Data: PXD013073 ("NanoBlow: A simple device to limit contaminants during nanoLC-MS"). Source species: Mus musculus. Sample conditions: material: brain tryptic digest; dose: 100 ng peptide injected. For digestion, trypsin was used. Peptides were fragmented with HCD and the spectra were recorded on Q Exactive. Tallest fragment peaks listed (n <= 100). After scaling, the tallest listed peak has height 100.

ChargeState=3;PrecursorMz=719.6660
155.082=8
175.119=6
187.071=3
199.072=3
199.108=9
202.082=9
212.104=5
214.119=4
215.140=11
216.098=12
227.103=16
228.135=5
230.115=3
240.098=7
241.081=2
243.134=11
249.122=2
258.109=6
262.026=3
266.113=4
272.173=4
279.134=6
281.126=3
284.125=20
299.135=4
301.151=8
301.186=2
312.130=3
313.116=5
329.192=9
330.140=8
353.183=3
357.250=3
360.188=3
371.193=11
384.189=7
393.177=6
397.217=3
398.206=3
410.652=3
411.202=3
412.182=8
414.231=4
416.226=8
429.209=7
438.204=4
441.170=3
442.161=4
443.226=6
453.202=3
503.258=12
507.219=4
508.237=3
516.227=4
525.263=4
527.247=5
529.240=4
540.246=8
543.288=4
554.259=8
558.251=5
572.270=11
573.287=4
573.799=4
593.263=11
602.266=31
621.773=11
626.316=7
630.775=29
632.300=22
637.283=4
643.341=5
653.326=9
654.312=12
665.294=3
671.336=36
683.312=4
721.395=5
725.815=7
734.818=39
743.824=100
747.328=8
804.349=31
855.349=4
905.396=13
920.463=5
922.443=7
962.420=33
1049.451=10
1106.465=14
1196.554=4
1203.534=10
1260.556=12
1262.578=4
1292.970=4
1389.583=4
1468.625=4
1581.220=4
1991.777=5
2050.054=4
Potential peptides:
1) LEQSNVPEGPGSGTGDESSGPR [high]
Theoretical neutral mass: 2155.9618 Da; Protein match: Spectrin beta chain (Sptbn2, Q68FG2); Position in protein: 2158-2179; Organism: Mus musculus; Observed mass: 2155.976 Da
Annotation:
- 155.082: internal GP
- 175.119: y1
- 187.071: internal EG
- 199.108: internal PE-CO
- 202.082: internal SN
- 212.104: internal GPG
- 214.119: internal NV
- 215.140: a2
- 216.098: internal QS
- 227.103: internal PE
- 230.115: internal EQ-CO
- 240.098: internal EQ-H2O
- 243.134: b2
- 258.109: internal EQ
- 266.113: internal PEG-H2O
- 272.173: y2
- 284.125: internal PEG
- 299.135: internal GPGS
- 301.151: internal SNV
- 312.130: internal QSN-H2O
- 329.192: y3
- 330.140: internal QSN
- 353.183: b3-H2O
- 371.193: b3
- 398.206: internal SNVP
- 416.226: y4
- 429.209: internal QSNV
- 453.202: y9(2+)
- 503.258: y5
- 516.227: y11-H2O(2+)
- 554.259: b5-H2O
- 572.270: b5
- 593.263: y13-H2O(2+)
- 602.266: y13(2+)
- 621.773: y14-H2O(2+)
- 630.775: y14(2+)
- 632.300: y6
- 643.341: a6
- 653.326: b6-H2O
- 654.312: b6-NH3
- 671.336: b6
- 734.818: y16-H2O(2+)
- 743.824: y16(2+)
- 747.328: y7
- 804.349: y8
- 905.396: y9
- 962.420: y10
- 1049.451: y11
- 1106.465: y12
- 1203.534: y13
- 1260.556: y14
- 1389.583: y15
- 1468.625: y16-H2O